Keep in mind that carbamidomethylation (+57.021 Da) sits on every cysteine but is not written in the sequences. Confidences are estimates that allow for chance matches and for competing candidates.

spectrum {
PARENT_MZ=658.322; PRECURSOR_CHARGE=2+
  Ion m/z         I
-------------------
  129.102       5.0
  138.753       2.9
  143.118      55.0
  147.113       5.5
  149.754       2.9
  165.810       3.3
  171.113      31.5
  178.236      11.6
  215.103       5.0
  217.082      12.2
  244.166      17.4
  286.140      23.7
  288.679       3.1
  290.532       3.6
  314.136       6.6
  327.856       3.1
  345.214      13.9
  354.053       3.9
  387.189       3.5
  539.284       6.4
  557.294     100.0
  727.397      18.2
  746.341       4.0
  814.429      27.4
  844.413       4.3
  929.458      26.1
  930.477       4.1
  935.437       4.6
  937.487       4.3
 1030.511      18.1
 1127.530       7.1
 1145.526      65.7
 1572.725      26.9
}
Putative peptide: AVDTDSGIPDTPK 0.99
Formula: C55H90N14O23
Monoisotopic mass: 1314.6303 Da
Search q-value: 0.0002
Protein match: Uncharacterized protein LOC113499321 (LOC113499321, A0A7E5W5P8)
Protein positions: 398-410
Protein's organism: Trichoplusia ni
Observed mass: 1314.629 Da
What each peak is: 147.113 = y1 | 244.166 = y2 | 345.214 = y3 | 557.294 = y5 | 727.397 = y7 | 814.429 = y8 | 929.458 = y9 | 1030.511 = y10 | 1145.526 = y11 | 171.113 = b2 | 286.140 = b3 | 387.189 = b4 | 129.102 = y1-H2O | 539.284 = y5-H2O | 1127.530 = y11-H2O | 143.118 = a2 | 215.103 = VD internal | 217.082 = DT internal | 314.136 = PDT internal

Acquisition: Organisms in this study: Spodoptera frugiperda and Trichoplusia ni. Conditions of this sample: strain: High Five; material: cells; extract: tryptic peptides, high pH reversed-phase prefractionated; method: MaxQuant Andromeda peak list, HCD FTMS. For digestion, trypsin was used. Note that fragments of known charge are reported as if singly charged.